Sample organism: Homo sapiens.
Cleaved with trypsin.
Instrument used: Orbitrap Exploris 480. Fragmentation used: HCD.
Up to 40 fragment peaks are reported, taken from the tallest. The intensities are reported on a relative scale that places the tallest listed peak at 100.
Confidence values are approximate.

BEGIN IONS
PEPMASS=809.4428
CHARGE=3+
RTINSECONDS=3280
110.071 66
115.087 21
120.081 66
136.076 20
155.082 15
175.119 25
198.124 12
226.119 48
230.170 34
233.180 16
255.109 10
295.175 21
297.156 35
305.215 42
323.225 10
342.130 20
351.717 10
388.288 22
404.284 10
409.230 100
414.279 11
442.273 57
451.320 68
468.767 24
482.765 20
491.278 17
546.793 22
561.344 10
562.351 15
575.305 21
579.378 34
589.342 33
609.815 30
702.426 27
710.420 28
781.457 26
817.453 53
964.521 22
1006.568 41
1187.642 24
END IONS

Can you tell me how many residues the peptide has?
It contains 16 residues.

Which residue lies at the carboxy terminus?
Lysine (K)

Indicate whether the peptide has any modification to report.
Yes, the following: a TMTpro tag on the N-terminus and a TMTpro tag on K16.

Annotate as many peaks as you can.
  451.320 y1
  579.378 y2
  710.420 y3
  781.457 y4
  1006.568 y6
  442.273 b1
  589.342 b2
  295.175 b2^2
  702.426 b3
  351.717 b3^2
  817.453 b4
  409.230 b4^2
  964.521 b5
  482.765 b5^2
  546.793 b6^2
  575.305 b7^2
  562.351 y2-17
  609.815 b8-18^2
  414.279 a1
  561.344 a2
  198.124 internal-PQ-28
  226.119 internal-PQ
  297.156 internal-PQA
  110.071 imm H
  120.081 imm F
  305.215 tag ion

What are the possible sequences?
#1 [TMTpro]-HFLDFQGSAIPQAMQK[TMTpro]: 99%

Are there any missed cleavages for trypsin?
None present.

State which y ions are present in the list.
y1, y2, y3, y4 and y6.

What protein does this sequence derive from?
Prostaglandin reductase 3 (PTGR3, Q8N4Q0), residues 20 to 35.